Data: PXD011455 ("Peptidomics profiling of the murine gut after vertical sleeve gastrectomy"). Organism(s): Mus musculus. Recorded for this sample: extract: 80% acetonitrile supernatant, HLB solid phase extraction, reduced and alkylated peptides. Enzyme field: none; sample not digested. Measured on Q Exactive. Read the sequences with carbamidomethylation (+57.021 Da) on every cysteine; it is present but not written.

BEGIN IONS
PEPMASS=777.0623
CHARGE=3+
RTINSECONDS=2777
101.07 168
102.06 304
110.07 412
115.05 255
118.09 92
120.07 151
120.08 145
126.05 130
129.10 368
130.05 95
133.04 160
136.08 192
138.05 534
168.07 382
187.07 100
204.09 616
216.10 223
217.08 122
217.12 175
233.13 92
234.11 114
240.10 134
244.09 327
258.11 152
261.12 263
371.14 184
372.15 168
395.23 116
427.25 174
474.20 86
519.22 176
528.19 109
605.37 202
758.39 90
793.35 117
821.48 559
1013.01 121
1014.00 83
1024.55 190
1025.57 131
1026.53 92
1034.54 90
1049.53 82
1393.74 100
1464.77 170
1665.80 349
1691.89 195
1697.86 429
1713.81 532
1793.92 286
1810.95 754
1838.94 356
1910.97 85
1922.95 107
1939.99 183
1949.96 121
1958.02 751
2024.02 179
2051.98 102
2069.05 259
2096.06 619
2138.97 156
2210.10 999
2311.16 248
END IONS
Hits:
* GGEQFIDAAKIIRHPNYNANT	high, 99%
Modified residues: none
Share of listed intensity explained: 48%
Bonds covered: 10 of 20
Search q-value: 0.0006
Taxon: Mus musculus
Neutral mass: 2328.165 Da
Residues whose order the peaks leave open: D7-H14, P15-Y17
Fragment matches: 2210.10 (b20), 1810.95 (y16), 1958.02 (y17), 2096.06 (b19), 1697.86 (y15), 110.07 (H immonium), 244.09 (b3), 102.06 (y1-18), 1793.92 (y16-17), 2069.05 (y18-17), 115.05 (b2), 216.10 (a3), 136.08 (Y immonium), 519.22 (b5), 372.15 (b4), 258.11 (EQ internal), 120.07 (y1), 120.08 (F immonium), 240.10 (EQ-18 internal), 217.08 (y2-17), 1013.01 (b18^2), 793.35 (y7), 234.11 (y2), 187.07 (GE internal), 1034.54 (y18-18^2), 1910.97 (b17)